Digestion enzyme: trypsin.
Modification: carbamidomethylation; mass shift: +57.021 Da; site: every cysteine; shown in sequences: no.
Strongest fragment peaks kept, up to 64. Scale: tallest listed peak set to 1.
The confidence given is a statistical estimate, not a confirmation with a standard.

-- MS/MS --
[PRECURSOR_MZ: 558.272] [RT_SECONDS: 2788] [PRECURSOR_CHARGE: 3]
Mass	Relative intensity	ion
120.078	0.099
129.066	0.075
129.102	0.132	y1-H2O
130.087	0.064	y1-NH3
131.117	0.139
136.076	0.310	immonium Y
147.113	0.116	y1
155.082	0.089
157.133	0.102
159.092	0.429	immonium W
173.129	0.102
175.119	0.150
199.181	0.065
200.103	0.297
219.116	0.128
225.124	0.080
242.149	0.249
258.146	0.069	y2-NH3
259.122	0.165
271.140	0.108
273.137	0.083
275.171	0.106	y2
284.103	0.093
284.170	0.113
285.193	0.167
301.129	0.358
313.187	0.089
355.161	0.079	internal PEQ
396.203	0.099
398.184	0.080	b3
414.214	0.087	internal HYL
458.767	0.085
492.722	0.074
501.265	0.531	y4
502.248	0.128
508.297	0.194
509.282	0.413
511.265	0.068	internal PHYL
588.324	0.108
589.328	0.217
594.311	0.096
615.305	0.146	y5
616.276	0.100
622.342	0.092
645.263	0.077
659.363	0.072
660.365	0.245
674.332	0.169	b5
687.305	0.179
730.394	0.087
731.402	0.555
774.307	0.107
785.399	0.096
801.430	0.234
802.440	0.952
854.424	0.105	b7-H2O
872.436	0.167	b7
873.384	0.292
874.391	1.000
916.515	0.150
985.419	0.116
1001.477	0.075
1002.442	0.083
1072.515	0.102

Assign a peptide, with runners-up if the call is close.
YPHYLPTWNPEQK
Estimated confidence: 0.85

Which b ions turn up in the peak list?
b3, b5 and b7.

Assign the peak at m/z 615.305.
m/z 615.305 corresponds to y5, i.e. the last 5 residues (NPEQK), charge 1+.

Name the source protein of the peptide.
TauD/TfdA-like domain-containing protein (SMACR_08590, A0A8S8Z9B8), residues 55 to 67.

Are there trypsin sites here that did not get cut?
No site was missed.